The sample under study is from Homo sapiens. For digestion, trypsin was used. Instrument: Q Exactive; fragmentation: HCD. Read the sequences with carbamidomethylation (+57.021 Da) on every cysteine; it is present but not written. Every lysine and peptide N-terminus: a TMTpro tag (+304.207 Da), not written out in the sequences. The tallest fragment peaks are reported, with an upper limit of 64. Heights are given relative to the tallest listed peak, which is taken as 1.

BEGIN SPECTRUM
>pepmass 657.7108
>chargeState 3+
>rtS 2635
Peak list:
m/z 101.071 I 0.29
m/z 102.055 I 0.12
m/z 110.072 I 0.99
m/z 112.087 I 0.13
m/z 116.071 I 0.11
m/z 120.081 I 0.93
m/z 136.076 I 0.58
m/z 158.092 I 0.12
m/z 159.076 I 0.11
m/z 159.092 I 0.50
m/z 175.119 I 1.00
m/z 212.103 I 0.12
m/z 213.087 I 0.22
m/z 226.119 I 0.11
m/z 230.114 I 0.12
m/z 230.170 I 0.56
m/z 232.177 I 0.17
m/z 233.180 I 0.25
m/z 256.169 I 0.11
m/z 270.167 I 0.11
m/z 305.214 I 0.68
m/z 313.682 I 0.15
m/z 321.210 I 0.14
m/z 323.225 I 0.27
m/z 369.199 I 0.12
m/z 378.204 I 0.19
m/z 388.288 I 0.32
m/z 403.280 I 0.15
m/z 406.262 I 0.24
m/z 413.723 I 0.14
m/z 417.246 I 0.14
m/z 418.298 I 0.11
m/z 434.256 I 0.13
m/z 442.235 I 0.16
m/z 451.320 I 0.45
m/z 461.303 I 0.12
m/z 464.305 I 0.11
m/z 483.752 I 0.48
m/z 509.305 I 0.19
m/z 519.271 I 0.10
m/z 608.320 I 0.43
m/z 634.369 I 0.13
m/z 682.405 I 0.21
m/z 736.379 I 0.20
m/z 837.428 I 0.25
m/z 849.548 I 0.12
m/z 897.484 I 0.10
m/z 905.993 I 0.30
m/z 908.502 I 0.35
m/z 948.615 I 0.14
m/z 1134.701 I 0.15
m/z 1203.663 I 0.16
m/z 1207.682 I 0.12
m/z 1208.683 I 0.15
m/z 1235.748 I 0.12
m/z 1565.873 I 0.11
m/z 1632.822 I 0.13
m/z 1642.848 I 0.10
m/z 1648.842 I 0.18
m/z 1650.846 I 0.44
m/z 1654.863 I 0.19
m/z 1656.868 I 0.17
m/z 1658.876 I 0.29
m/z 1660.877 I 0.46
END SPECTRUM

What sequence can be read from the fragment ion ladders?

Converting the precursor at m/z 657.7108 (3+) to neutral mass gives 1970.111 Da.

y series, read from the C-terminus, beginning at water plus a proton (19.018):
y1 175.119: +156.101 = R
y3 417.246: +242.127 = a gap consistent with E + L/I
y4 849.548: +432.302 = K(+304.21)
y5 948.615: +99.067 = V
y6 1134.701: +186.086 = W
y7 1235.748: +101.047 = T
y? 1565.873: +330.125 = a stretch that the mass alone does not identify
Difference between MH+ and the last y ion: 405.24 = T with the terminal +304.21

Stepping through the b ions from the N-terminus, beginning from a proton (1.007):
b1 406.262: +405.255 = T with the terminal +304.21
b3 608.320: +202.058 = a gap consistent with A + M, or D + S
b4 736.379: +128.059 = Q
b5 837.428: +101.049 = T

So far the sequence reads T[202.058]QTWVK[242.127]R, with masses in place of the unread parts.

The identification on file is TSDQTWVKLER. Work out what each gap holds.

SD weighs 202.059, for the gap of 202.058.
LE weighs 242.127, for the gap of 242.127.
The whole peptide comes to 1970.108 Da, against 1970.111 measured.

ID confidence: 0.99
Annotated peaks: 175.119 y1; 305.214 tag ion; 159.092 immonium W; 608.320 b3; 101.071 immonium Q; 837.428 b5; 406.262 b1; 682.405 y8(2+); 736.379 b4; 1134.701 y6; 417.246 y3; 948.615 y5; 112.087 immonium R-NH3; 102.055 immonium E; 158.092 y1-NH3; 1235.748 y7; 849.548 y4; 1565.873 y10